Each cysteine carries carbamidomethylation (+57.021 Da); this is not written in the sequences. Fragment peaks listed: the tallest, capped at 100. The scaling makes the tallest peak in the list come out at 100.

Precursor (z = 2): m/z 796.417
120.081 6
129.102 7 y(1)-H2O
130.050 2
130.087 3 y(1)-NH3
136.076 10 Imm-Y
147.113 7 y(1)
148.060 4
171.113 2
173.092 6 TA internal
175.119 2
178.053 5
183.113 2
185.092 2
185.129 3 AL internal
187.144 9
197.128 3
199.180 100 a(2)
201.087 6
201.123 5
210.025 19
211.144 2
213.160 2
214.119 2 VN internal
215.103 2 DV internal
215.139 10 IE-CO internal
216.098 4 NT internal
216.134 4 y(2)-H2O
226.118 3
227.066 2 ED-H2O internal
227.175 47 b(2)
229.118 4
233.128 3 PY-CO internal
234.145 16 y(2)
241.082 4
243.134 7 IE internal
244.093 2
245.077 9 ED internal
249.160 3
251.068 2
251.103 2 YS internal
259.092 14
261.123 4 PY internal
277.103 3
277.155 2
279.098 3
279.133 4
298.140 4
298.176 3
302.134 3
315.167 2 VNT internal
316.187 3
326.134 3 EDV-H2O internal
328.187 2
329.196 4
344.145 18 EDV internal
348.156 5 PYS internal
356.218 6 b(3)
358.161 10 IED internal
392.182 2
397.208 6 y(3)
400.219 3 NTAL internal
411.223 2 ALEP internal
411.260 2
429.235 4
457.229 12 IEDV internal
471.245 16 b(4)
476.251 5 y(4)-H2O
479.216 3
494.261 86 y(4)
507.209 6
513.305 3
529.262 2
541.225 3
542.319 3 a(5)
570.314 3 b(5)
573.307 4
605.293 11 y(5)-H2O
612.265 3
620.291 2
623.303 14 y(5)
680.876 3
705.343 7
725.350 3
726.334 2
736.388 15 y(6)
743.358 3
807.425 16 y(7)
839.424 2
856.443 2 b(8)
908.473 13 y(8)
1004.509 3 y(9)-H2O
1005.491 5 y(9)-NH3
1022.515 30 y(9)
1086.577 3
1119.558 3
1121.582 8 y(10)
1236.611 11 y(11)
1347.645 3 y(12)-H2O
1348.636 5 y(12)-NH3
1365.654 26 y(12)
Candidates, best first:
1) IIEDVNTALEPYSK | secure
Backbone bonds with an ion: 12 of 13
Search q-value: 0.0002
Protein: Cysteine--tRNA ligase, cytoplasmic (PLOB_00001874, A0ABN8Q3S5)
Protein positions: 154-167
Neutral mass: 1590.819 Da
Order not fixed by the main ion series: none

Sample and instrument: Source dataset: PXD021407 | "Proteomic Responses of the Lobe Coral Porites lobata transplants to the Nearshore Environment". The sample was obtained from Porites lobata. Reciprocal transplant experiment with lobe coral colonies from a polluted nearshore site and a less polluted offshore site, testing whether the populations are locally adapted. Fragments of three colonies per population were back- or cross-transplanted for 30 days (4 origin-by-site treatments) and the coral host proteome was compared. The sample: material: coral fragment; extract: host S9 post-mitochondrial protein fraction, tryptic digest. Proteolysis was carried out with trypsin. Measured on Q Exactive (HCD).